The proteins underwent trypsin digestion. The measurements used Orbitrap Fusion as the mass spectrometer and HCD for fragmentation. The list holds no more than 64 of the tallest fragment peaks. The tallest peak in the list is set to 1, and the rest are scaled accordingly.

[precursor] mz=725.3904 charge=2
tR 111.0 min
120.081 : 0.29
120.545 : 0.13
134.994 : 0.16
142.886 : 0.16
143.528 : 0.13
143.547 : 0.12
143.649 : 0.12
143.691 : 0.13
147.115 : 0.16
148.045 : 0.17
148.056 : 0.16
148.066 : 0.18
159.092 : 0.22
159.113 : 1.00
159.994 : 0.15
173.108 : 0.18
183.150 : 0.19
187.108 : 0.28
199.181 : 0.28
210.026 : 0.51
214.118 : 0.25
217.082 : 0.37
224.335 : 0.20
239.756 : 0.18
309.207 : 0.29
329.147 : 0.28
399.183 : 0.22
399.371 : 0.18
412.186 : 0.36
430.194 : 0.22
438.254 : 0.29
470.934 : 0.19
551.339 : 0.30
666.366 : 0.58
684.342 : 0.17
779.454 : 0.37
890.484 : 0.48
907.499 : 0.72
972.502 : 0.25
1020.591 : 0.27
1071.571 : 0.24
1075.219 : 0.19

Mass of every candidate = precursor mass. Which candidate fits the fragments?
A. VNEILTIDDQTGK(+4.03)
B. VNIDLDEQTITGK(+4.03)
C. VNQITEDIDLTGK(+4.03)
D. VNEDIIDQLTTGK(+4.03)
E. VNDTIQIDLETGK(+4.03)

Which one? E, VNDTIQIDLETGK(+4.03). Per candidate, the matched b and y ions number 2 for A, 2 for B, 2 for C, 2 for D and 10 for E.

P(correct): 99%
Matched peaks: 214.118 [b2+]; 309.207 [y3+]; 329.147 [b3+]; 412.186 [b4-H2O+]; 430.194 [b4+]; 438.254 [y4+]; 551.339 [y5+]; 666.366 [y6+]; 779.454 [y7+]; 890.484 [y8-NH3+]; 907.499 [y8+]; 1020.591 [y9+]